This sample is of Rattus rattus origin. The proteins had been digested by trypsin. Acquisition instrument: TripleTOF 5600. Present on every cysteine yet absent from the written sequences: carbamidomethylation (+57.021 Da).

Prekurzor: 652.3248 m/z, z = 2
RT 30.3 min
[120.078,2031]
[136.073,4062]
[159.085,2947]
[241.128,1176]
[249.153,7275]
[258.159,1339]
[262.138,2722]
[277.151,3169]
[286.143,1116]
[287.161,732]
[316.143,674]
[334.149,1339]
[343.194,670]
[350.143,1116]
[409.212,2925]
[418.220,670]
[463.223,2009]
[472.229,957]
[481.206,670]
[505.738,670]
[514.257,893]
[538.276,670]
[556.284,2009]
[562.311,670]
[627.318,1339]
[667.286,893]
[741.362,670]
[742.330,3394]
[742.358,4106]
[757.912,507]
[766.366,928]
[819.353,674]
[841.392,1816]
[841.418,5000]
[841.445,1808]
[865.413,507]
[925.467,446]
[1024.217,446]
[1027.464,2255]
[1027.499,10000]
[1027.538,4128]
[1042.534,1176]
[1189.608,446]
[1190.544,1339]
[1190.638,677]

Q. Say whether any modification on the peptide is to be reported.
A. None.

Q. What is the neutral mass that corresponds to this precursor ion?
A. The value is 1302.635 Da, the product of (m/z − 1.00728) and 2.

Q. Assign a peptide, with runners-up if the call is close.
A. LYWVDAFFDK [high]

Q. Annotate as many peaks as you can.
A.
1027.50 y8
841.42 y7
136.07 imm Y
742.33 y6
277.15 b2
409.21 y3
262.14 y2
120.08 imm F
556.28 y4
627.32 y5
1190.54 y9
1042.53 b8
286.14 int. VDA
514.26 y8 2+
505.74 y8-NH3 2+
538.28 y4-H2O
562.31 b4

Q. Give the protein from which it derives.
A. Low-density lipoprotein receptor-related protein 2 (Lrp2, P98158, Rattus norvegicus), residues 883 to 892 (shared; other genes: 1).

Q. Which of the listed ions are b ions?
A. b2, b4 and b8.

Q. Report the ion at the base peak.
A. The peak at m/z 1027.499 belongs to y8, i.e. the last 8 residues (WVDAFFDK), charge 1+.

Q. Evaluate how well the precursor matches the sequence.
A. Using the theoretical m/z of 652.3215, one obtains an error of +5.0 ppm.